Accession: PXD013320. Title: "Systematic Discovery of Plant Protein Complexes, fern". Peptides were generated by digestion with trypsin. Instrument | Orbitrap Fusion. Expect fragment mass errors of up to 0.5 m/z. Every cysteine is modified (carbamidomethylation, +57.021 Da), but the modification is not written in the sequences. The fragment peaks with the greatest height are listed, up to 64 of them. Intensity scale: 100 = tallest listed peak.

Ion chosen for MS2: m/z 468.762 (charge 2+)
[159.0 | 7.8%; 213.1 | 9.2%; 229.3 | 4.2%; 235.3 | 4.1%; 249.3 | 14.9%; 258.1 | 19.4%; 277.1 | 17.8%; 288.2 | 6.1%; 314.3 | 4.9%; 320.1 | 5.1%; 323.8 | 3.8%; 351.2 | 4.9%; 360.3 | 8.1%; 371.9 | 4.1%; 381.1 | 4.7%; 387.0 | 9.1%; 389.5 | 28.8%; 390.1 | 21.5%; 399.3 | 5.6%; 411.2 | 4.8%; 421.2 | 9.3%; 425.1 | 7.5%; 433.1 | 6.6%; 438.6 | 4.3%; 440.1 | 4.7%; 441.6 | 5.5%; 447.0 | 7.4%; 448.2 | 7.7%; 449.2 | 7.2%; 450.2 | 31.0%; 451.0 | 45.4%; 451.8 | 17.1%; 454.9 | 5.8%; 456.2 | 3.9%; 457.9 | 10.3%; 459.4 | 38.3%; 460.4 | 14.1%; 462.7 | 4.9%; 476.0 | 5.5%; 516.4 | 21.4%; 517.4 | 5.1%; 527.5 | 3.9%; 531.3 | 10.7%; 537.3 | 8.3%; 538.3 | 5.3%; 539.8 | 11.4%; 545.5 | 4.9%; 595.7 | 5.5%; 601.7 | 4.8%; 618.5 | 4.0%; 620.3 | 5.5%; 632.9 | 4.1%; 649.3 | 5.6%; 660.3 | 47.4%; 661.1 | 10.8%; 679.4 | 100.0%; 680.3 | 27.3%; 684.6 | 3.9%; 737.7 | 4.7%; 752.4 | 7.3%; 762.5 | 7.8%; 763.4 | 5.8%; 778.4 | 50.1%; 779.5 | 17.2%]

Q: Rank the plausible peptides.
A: SAVYEVLR, probability 0.99

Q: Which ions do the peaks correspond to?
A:
| m/z | ion |
|---|---|
| 288.2 | y2 |
| 516.4 | y4 |
| 679.4 | y5 |
| 778.4 | y6 |
| 390.1 | y6++ |
| 159.0 | b2 |
| 258.1 | b3 |
| 421.2 | b4 |
| 649.3 | b6 |
| 762.5 | b7 |
| 459.4 | prec-H2O++ |
| 517.4 | y4 M+1 |
| 680.3 | y5 M+1 |
| 779.5 | y6 M+1 |

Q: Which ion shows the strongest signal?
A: m/z 679.4 represents y5, namely the last 5 residues (YEVLR), charge 1+.

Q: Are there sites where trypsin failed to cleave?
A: Zero.

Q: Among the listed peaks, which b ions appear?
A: b2, b3, b4, b6 and b7.

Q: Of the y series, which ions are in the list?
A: y2, y4, y5 and y6.